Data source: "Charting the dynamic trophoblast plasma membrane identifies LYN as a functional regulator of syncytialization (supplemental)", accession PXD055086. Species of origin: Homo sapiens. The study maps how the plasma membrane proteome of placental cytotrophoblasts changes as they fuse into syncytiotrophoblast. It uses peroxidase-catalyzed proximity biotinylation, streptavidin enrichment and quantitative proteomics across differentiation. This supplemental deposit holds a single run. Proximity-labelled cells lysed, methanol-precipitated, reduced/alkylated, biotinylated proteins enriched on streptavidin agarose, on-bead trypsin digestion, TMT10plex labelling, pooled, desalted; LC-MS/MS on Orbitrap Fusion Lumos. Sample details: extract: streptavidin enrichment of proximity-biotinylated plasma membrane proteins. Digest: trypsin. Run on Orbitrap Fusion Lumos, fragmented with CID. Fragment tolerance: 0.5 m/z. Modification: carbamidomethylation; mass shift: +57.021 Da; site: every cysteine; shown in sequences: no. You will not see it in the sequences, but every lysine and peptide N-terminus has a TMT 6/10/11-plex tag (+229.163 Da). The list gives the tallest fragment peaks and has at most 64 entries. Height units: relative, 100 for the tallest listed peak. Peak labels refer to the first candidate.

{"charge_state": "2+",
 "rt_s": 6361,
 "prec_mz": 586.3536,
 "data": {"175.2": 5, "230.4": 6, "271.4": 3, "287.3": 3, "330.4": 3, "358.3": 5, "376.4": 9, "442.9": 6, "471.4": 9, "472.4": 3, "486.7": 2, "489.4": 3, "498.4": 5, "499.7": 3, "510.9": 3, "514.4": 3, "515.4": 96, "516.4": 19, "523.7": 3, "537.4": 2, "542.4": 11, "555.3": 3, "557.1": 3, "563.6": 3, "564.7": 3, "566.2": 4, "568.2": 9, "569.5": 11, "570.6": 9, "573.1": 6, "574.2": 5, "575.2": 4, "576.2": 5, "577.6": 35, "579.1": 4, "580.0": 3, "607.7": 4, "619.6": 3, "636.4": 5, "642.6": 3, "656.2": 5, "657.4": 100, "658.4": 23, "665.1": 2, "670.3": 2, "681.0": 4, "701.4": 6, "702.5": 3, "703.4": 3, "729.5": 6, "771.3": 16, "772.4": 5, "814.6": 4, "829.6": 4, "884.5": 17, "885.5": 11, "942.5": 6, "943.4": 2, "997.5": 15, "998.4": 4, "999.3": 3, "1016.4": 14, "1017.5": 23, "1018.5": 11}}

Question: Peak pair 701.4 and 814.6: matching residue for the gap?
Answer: They sit 113.2 apart, and that matches leucine or isoleucine (L/I) (residue mass 113.1).

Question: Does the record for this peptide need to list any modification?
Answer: No, none.

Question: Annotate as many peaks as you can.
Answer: 175.2: y1; 287.3: b1; 358.3: b2; 471.4: b3; 472.4: b3 M+1; 515.4: y4; 516.4: y4 M+1; 542.4: b4; 577.6: prec-H2O(2+); 657.4: b5; 658.4: b5 M+1; 701.4: y6; 702.5: y6 M+1; 771.3: b6; 772.4: b6 M+1; 814.6: y7; 884.5: b7; 997.5: b8; 998.4: b8 M+1

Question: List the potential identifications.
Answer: GALADNLLR (near certain, 99%)

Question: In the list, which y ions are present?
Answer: y1, y4, y6 and y7.

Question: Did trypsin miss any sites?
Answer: Missed cleavages: none.

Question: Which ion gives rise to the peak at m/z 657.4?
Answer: m/z 657.4 is labelled b5, which refers to the first 5 residues (GALAD), charge 1+.